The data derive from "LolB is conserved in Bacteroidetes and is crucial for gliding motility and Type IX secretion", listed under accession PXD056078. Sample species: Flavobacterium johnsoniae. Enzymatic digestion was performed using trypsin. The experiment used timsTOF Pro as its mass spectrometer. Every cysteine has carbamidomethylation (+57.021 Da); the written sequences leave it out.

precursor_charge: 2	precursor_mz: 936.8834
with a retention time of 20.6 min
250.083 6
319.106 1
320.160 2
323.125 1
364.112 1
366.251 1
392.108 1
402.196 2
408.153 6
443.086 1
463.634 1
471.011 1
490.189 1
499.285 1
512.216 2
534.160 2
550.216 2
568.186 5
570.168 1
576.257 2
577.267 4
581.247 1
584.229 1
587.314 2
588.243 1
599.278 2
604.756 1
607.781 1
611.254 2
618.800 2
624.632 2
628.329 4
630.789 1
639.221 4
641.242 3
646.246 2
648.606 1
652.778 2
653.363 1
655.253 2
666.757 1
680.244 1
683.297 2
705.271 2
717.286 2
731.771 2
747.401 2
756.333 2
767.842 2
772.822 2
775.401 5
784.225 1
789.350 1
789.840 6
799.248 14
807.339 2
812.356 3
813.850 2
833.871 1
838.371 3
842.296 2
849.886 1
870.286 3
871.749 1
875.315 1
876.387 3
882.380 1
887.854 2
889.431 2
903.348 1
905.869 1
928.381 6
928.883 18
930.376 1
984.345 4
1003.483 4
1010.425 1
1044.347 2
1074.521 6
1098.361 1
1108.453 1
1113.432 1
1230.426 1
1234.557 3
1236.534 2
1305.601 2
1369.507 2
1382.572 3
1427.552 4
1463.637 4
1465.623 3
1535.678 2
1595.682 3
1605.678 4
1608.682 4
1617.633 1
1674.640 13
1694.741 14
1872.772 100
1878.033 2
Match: VVGKDEFNNACACSAAC [very high, 99%]
Modifications: only the fixed ones; Molecular formula: C74H117N23O28S3; Calculated monoisotopic mass: 1871.7601 Da; Explained intensity: 60%; Backbone bonds with an ion: 13 of 16; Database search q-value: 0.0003; Organism: Flavobacterium johnsoniae; Measured neutral mass: 1871.752 Da; Specificity: one end was not made by the enzyme; Order not shown by the fragments: K4-D5, S14-A15
Peak labels: 250.083 [y2] | 319.106 [internal ACS] | 366.251 [b4-H2O] | 392.108 [internal CAC] | 408.153 [y4] | 499.285 [b5] | 568.186 [y5] | 628.329 [b6] | 639.221 [y6] | 747.401 [a7] | 775.401 [b7] | 799.248 [y7] | 812.356 [b15(2+)] | 870.286 [y8] | 889.431 [b8] | 928.381 [parent-NH3(2+)] | 984.345 [y9] | 1003.483 [b9] | 1074.521 [b10] | 1098.361 [y10] | 1234.557 [b11] | 1305.601 [b12] | 1465.623 [b13] | 1605.678 [b15-H2O] | 1617.633 [y14] | 1674.640 [y15] | 1694.741 [b16] | 1872.772 [parent]